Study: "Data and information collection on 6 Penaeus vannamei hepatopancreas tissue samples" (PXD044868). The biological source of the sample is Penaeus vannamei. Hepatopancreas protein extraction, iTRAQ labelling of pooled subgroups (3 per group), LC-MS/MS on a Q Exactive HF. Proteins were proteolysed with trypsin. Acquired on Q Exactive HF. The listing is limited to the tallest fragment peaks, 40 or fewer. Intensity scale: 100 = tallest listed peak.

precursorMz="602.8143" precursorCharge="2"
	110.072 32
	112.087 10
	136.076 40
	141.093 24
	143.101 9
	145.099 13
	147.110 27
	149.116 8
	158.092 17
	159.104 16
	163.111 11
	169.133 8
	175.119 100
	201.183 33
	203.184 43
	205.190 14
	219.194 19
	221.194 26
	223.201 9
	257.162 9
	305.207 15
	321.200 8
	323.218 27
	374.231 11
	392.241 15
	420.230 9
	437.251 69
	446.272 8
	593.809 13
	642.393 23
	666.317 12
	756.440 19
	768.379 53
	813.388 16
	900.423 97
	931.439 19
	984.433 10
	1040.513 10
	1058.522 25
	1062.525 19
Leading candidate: [iTRAQ8plex]-SFNDYVR [near certain]
Modifications: an iTRAQ 8-plex tag on the N-terminus
Theoretical neutral mass: 1203.6191 Da
Error: -4.2 ppm
Bonds covered: 5 of 6
Precursor neutral mass: 1203.614 Da
Specificity: one end was not made by the enzyme
Order not fixed by the main ion series: N3-D4
Ions assigned:
ion	m/z
y1	175.119
y3	437.251
y5	666.317
y6	813.388
b1	392.241
b4	768.379
b5	931.439
y1-NH3	158.092
y2-NH3	257.162
y3-NH3	420.230
precursor-H2O²⁺	593.809
Imm-R-NH3	112.087
Imm-Y	136.076